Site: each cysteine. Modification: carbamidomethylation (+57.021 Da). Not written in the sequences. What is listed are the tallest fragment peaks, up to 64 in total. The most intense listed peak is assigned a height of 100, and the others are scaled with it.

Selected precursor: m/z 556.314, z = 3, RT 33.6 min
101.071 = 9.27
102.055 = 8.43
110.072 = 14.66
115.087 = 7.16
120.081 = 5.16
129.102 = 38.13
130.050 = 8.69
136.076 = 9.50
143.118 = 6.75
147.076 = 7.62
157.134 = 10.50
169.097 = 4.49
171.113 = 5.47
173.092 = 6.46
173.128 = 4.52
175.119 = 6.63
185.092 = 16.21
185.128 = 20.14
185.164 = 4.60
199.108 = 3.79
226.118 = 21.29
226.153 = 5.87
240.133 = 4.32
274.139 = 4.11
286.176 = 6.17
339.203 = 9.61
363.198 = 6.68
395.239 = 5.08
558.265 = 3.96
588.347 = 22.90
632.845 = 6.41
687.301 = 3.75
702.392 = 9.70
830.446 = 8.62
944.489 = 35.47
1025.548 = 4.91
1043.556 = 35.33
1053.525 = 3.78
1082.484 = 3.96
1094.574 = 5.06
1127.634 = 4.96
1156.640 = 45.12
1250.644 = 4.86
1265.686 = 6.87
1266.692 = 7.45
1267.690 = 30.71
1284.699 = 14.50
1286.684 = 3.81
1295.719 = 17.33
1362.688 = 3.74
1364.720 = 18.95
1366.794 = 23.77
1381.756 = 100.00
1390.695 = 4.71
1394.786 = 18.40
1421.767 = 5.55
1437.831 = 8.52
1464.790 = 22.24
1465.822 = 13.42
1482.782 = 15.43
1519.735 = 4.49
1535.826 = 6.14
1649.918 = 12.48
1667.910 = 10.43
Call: LATPQLVNQNPKTSR (99%)
Calculated monoisotopic mass: 1665.9162 Da | Matched intensity: 55% | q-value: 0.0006
Assigned peaks:
101.071: Q immonium
157.134: a2
171.113: internal TP-CO
173.092: internal AT
175.119: y1
185.128: b2
199.108: internal TP
226.118: internal PQ
226.153: internal PK
286.176: b3
339.203: internal PQL
363.198: y3
588.347: y5
702.392: y6
830.446: y7
944.489: y8
1025.548: y9-H2O
1043.556: y9
1156.640: y10
1266.692: y11-H2O
1284.699: y11
1364.720: y12-NH3
1381.756: y12
1464.790: y13-H2O
1535.826: y14-H2O

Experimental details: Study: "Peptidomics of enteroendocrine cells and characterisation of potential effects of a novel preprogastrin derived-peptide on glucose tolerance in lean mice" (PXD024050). The biological material was derived from Mus musculus. The peptides were not produced by a protease digestion step. Data were collected on Q Exactive.